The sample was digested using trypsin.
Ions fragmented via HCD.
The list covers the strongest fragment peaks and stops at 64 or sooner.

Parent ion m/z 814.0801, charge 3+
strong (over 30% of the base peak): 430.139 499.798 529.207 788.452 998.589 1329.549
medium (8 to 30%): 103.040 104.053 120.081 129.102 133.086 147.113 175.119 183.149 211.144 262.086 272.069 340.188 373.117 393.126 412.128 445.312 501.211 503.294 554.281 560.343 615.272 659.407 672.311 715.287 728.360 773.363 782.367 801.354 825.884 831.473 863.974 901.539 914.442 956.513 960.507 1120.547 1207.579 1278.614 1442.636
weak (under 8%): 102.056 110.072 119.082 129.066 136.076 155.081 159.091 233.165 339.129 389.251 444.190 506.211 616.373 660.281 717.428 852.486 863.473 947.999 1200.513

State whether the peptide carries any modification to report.
Modified: yes (cyclisation to pyroglutamate on the N-terminus and carbamidomethylation on C2).

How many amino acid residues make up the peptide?
Its length is 21 residues.

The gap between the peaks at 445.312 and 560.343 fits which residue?
The gap comes to 115.031. The residue that fits is aspartate (D), residue mass 115.027.

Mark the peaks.
147.113 y1 +K, 445.312 y4 +LGK, 560.343 y5 +D, 659.407 y6 +V, 788.452 y7 +E, 901.539 y8 +I, 998.589 y9 +P, 499.798 y9^2+, 863.473 y15^2+, 956.513 y16^2+ +W, 272.069 b2 +(pyro)-QC(cam), 373.117 b3 +T, 430.139 b4 +G, 529.207 b5 +V, 715.287 b6 +W, 1200.513 b10, 1329.549 b11 +E, 1442.636 b12 +L, 129.102 y1-H2O, 947.999 y16-NH3^2+, 412.128 b4-H2O, 501.211 a5, 183.149 internal LP-CO, 211.144 internal LP, 262.086 internal C(cam)T, 340.188 internal ELP, 554.281 internal PIEVD, 102.056 imm. E, 159.091 imm. W, 863.974 y15^2+ iso1

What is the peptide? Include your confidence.
* (pyro)-QC(cam)TGVWNQKDELPIEVDLGKK (confidence 99%)

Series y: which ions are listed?
y1, y4, y5, y6, y7, y8, y9, y15 and y16.

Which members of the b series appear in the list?
b2, b3, b4, b5, b6, b10, b11 and b12.

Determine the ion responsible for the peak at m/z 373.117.
m/z 373.117 is b3: the first 3 residues (QCT), charge 1+.

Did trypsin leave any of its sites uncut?
The enzyme failed to cut after K9 and K20, giving a count of 2.